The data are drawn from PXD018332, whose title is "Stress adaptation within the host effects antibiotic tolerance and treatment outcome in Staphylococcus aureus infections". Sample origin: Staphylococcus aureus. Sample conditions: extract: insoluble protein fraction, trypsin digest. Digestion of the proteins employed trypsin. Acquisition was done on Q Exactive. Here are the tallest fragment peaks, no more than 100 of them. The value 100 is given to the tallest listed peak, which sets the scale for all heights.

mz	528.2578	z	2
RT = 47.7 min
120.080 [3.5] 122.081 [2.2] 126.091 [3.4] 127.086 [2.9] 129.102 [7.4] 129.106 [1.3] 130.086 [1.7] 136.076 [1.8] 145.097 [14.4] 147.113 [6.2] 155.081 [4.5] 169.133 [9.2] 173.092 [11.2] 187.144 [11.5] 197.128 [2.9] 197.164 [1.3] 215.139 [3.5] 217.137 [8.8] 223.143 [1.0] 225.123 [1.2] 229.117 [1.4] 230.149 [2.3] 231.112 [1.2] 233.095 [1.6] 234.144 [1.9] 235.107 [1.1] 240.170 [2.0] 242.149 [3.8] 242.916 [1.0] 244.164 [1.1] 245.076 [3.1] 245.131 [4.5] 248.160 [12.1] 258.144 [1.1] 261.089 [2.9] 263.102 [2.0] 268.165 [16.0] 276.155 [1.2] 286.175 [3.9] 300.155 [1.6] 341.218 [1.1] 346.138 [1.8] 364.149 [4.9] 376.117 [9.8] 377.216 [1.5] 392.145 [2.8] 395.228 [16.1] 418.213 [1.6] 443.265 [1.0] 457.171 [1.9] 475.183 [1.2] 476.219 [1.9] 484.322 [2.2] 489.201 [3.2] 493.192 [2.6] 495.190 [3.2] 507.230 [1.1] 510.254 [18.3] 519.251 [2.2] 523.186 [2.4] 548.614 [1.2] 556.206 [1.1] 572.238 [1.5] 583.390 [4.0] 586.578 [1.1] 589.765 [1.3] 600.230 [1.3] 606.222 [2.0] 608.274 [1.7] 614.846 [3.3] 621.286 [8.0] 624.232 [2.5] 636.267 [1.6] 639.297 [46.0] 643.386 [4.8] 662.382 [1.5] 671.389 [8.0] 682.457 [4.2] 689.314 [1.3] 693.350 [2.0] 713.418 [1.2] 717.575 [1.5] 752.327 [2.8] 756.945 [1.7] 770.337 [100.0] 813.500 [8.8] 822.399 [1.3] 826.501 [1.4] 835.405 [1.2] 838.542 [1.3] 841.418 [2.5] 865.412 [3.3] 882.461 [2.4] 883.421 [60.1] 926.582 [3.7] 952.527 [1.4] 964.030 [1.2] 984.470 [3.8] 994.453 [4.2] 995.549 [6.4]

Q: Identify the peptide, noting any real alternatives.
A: ATLMEDFTK
Assignment confidence: confident, 99%

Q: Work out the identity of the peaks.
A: 770.337 y(6), 883.421 y(7), 639.297 y(5), 510.254 y(4), 395.228 y(3), 268.165 b(3)-H2O, 145.097 a(2), 248.160 y(2), 187.144 int(TL-CO), 173.092 b(2), 376.117 int(MED), 217.137 int(LM-CO), 621.286 y(5)-H2O, 129.102 y(1)-H2O, 147.113 y(1), 364.149 int(DFT), 245.131 int(LM), 155.081 b(2)-H2O, 286.175 b(3), 984.470 y(8), 120.080 F immonium, 215.139 int(TL), 865.412 y(7)-H2O, 489.201 int(LMED), 245.076 int(ED), 261.089 int(ME), 197.128 int(TL-H2O), 752.327 y(6)-H2O, 392.145 int(EDF), 493.192 int(EDFT), 523.186 int(MEDF), 230.149 y(2)-H2O, 519.251 precursor-H2O++, 263.102 int(DF), 346.138 int(DFT-H2O), 130.086 y(1)-NH3, 233.095 int(ME-CO), 377.216 y(3)-H2O, 235.107 int(DF-CO)